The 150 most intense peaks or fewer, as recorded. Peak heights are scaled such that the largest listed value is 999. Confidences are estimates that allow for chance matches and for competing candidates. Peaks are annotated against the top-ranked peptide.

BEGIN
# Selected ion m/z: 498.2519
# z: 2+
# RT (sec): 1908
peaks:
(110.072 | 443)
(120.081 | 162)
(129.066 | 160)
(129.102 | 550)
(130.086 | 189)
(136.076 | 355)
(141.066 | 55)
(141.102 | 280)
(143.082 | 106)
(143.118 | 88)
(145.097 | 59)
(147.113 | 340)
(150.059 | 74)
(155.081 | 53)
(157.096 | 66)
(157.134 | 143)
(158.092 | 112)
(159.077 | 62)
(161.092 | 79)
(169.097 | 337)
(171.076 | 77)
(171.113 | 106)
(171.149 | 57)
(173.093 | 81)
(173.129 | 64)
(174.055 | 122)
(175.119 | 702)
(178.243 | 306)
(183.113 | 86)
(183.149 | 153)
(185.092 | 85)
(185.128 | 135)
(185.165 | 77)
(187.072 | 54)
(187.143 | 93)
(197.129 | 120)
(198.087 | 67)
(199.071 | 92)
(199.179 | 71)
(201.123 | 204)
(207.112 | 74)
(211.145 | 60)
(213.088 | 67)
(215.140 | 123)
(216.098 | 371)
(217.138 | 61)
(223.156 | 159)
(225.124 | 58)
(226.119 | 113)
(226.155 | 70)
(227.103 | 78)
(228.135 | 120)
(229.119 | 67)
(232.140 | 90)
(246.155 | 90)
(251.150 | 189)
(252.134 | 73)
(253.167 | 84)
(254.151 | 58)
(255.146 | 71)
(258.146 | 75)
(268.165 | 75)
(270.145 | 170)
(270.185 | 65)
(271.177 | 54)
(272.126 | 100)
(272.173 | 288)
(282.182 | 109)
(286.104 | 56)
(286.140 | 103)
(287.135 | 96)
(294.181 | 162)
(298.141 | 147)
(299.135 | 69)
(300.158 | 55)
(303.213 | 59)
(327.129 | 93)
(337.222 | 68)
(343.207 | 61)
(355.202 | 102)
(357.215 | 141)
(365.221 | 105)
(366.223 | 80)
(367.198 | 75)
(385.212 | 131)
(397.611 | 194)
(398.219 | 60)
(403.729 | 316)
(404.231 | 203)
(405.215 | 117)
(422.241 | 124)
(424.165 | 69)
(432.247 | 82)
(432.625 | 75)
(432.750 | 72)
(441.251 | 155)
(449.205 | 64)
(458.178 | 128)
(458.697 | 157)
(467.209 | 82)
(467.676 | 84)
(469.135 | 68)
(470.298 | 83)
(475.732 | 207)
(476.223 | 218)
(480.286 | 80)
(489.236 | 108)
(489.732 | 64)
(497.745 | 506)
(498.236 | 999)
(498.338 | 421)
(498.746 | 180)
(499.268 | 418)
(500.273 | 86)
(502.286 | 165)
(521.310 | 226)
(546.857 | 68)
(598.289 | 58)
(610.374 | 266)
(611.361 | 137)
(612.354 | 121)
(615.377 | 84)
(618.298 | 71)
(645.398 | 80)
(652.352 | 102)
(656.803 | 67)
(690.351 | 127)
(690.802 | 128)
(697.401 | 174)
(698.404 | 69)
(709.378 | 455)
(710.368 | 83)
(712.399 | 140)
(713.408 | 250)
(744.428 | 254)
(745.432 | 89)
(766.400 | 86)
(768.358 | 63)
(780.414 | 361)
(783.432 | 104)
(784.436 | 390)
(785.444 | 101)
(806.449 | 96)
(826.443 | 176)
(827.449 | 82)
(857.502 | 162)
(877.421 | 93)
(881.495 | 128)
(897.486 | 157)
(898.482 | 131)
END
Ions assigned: 120.081 [Imm-F]; 129.102 [y1-H2O]; 130.086 [y1-NH3]; 147.113 [y1]; 198.087 [b2-H2O]; 199.071 [b2-NH3]; 216.098 [b2]; 287.135 [b3]; 294.181 [y2]; 327.129 [b4-NH3]; 404.231 [y3-H2O]; 405.215 [y3-NH3]; 422.241 [y3]; 458.178 [b5-NH3]; 489.732 [p-NH3 2+]; 521.310 [y4]; 652.352 [y5]; 709.378 [y6]; 780.414 [y7]; 877.421 [y8-NH3]
Plausible peptides:
  TNAGMVQFK | 99%
Modifications: none | Elemental formula: C43H70N12O13S | Error: -1.4 ppm | Precursor neutral mass: 994.489 Da

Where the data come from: Sample origin: Moorella thermoacetica ATCC 39073. The proteins were cleaved with trypsin. MS instrument: Orbitrap Fusion Lumos | fragmentation: HCD.